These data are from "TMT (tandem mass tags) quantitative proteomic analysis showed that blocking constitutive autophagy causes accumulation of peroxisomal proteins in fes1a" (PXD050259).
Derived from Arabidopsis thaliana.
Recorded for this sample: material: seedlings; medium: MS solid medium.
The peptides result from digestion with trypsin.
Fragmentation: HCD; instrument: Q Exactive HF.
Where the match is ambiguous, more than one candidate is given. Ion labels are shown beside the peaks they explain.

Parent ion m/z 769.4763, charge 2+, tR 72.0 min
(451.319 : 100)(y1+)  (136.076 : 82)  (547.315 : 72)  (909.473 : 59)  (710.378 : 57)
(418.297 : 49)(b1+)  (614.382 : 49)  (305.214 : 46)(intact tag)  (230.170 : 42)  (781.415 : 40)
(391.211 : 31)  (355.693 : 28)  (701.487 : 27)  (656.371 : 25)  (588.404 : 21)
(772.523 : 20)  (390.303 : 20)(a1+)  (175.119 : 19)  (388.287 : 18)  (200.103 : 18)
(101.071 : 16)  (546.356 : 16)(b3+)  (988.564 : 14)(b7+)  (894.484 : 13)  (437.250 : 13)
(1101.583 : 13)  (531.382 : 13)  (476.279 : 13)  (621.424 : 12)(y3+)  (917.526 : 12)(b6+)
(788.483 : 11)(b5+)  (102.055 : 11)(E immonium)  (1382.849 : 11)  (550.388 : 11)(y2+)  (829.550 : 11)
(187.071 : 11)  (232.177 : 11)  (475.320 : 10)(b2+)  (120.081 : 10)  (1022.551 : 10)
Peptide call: [TMTpro]-IGALEEAVK[TMTpro]
ID confidence: 0.95
Other contenders: [TMTpro]-LQLEEAVK[TMTpro] (0.05)
Modified residues: a TMTpro tag on the N-terminus and a TMTpro tag on K9
Error: +0.5 ppm
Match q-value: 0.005
Further peaks fit a co-eluting peptide: [TMTpro]-GNAYAQIAIGTDDVYK[TMTpro] (3+, m/z 769.75): b2+ 476.28, b3+ 547.32, y2+ 614.38, b4+ 710.38, b5+ 781.42, b6+ 909.47, b7+ 1022.55